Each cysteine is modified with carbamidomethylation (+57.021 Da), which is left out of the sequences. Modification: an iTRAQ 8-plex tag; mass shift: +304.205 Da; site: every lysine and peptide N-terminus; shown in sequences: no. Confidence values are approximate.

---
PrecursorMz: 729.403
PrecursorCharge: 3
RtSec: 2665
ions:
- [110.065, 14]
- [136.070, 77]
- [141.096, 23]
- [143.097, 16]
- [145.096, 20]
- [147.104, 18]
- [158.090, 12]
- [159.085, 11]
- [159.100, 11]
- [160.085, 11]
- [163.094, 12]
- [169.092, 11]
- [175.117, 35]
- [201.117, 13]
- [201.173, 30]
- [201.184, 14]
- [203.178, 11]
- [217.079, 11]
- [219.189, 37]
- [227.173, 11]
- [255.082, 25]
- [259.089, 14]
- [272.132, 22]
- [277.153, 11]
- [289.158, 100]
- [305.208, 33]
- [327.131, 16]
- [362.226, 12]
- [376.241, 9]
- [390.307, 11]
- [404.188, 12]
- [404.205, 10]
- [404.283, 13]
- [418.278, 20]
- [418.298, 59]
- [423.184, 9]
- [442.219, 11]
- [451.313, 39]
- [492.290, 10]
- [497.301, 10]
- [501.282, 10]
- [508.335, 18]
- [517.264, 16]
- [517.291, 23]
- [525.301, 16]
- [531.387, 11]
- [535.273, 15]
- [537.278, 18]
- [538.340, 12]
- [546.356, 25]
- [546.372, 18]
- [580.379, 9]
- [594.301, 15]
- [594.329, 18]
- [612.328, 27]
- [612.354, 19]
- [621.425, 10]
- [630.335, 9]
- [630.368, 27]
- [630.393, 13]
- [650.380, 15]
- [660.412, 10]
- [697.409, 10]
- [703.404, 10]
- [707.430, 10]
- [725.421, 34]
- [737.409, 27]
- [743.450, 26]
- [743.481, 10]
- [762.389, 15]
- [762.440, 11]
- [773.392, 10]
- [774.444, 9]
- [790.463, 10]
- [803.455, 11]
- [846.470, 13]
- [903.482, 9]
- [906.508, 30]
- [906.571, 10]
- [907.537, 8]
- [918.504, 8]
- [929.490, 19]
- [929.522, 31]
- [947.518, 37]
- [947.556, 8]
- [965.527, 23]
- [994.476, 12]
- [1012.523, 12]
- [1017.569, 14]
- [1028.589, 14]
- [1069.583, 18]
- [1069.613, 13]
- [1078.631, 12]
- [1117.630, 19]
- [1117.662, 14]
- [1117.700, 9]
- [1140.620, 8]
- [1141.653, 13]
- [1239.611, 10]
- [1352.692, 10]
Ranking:
#1 IQNEGTVAYYLLLDNR (99%)
Elemental formula: C91[13C]7H156N25[15N]O30 | Intensity explained: 32% | Cleavages seen: 14 of 15 | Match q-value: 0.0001 | From protein: non-specific serine/threonine protein kinase (Ahy_B10g105591, A0A444X8C3) | Position in protein: 282-297 | Residues whose order the peaks leave open: E4-G5
Labelled peaks: y1-NH3 at 158.090; y1 at 175.117; y2-NH3 at 272.132; y2 at 289.158; a1 at 390.307; y3 at 404.188; b1 at 418.298; y4 at 517.264; b2 at 546.356; y5-H2O at 612.354; y5 at 630.368; b3 at 660.412; y6-H2O at 725.421; y6 at 743.450; b5 at 846.470; y7 at 906.508; b6-H2O at 929.490; b6 at 947.518; b7-H2O at 1028.589; y8 at 1069.583; b8 at 1117.630; y9 at 1140.620

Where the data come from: The analysed material came from Arachis hypogaea. Conditions of this sample: run type: fraction series; material: shell; extract: high-pH reversed-phase peptide fraction; itraq channels: mixed treatment conditions. Peptides were generated by digestion with trypsin. Note that the instrument was TripleTOF 5600.